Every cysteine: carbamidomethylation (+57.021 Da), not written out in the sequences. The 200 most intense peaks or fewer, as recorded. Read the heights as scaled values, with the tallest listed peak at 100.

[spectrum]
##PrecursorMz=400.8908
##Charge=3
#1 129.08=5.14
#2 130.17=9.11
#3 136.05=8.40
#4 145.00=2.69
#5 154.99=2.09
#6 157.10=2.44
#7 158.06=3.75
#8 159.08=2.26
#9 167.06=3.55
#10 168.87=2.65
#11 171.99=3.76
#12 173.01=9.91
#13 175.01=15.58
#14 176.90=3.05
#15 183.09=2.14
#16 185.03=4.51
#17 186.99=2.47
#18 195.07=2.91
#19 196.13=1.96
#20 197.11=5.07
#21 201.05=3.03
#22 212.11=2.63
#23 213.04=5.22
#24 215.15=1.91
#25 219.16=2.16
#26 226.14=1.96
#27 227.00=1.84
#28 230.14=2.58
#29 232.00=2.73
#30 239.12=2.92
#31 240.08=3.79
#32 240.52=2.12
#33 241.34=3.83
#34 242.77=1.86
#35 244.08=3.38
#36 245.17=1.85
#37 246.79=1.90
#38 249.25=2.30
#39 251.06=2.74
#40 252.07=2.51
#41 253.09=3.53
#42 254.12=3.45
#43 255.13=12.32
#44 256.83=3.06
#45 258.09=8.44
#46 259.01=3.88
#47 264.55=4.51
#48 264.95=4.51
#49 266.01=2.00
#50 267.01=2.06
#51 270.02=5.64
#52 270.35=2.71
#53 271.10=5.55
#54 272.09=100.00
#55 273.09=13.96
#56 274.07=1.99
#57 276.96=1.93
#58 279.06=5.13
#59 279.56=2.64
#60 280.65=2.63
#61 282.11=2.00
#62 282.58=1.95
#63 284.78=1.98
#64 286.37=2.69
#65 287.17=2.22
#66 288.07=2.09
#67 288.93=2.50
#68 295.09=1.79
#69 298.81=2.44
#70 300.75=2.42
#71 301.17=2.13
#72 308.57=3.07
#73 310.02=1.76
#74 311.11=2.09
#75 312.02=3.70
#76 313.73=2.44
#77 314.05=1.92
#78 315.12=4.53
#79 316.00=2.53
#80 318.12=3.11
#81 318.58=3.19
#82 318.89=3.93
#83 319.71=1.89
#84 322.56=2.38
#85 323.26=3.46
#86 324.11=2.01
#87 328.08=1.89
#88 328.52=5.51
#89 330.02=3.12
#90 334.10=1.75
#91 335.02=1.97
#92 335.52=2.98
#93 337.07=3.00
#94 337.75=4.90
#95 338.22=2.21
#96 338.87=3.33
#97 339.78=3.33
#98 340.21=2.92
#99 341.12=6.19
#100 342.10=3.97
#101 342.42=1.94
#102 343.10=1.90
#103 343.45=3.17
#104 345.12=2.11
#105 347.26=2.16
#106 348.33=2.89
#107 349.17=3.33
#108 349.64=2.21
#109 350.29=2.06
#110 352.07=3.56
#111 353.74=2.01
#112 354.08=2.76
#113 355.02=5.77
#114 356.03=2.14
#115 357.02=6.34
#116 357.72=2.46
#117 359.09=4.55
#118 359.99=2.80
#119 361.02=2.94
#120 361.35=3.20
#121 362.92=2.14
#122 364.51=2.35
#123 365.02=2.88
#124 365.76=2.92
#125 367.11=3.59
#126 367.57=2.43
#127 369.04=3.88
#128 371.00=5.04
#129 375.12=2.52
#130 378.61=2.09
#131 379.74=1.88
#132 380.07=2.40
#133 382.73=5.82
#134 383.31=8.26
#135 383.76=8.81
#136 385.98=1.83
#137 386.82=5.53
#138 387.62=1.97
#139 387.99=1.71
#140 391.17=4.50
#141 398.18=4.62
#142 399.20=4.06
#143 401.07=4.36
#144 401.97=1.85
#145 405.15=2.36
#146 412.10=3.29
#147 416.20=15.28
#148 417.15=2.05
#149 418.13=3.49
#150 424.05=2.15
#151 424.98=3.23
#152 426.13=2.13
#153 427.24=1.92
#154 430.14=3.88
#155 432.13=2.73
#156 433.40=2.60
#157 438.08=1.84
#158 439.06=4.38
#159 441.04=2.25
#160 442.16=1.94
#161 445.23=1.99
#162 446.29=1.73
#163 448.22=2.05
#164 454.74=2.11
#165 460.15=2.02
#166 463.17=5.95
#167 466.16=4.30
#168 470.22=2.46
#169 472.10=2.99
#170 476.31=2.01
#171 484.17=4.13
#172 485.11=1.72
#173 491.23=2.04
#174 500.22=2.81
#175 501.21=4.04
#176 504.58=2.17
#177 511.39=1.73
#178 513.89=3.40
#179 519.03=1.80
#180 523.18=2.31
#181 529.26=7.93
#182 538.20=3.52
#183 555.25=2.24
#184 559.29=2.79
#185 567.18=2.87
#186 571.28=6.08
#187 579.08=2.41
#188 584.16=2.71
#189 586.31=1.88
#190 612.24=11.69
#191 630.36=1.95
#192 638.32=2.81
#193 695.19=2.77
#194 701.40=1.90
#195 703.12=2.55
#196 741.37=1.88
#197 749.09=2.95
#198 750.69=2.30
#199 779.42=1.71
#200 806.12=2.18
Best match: KETGITALDPR
Confidence: 99%
Could also be: none in contention
Modifications: none
Molecular formula: C51H89N15O18
Precursor error: -0.4 ppm
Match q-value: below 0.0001
Precursor neutral mass: 1199.651 Da
Residues the ladder does not order: K1-E2, T3-G4, L8-D9
Peak assignments:
ion	m/z
y1	175.01
y2	272.09
y4	500.22
y5	571.28
b2	258.09
b4	416.20
b5	529.26
y2-NH3	255.13
b6-H2O	612.24
b4 isotope	417.15

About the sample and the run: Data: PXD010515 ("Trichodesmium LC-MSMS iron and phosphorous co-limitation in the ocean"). Taxon: Trichodesmium erythraeum IMS101. Conditions of this sample: strain: IMS101. enzyme=trypsin. Instrument used: Orbitrap Fusion. MS2 resolution: low (0.5 m/z tolerance).